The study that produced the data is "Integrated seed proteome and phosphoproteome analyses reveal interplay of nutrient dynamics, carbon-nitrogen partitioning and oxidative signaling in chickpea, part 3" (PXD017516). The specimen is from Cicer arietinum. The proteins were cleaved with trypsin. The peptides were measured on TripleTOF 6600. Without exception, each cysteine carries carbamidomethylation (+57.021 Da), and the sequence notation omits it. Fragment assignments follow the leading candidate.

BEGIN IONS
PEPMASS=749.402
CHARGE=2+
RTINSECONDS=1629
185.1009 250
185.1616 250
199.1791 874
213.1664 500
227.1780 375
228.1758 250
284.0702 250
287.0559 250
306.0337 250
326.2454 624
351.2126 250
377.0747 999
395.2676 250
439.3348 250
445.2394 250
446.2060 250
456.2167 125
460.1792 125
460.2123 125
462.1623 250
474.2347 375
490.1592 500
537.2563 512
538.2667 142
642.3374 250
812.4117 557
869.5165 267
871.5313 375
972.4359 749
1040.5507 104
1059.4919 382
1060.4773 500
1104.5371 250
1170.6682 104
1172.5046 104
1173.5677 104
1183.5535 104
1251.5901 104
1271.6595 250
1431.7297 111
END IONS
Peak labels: a2+ = 199.18, b2+ = 227.18, b3+ = 326.25, b4+ = 439.33, y7+ = 812.41, y8+ = 972.44, y9+ = 1059.49, y11+ = 1271.66
Best hit: IIVLSCPPVNEEK - 90%
Calculated monoisotopic mass: 1496.7909 Da
Explained intensity: 32%
Backbone bonds with an ion: 5 of 12
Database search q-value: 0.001
Source protein: GDSL esterase/lipase CPRD49-like (LOC101497755, A0A1S2Y8U5)
Position in protein: 118-130
Taxon: Cicer arietinum
Precursor neutral mass: 1496.789 Da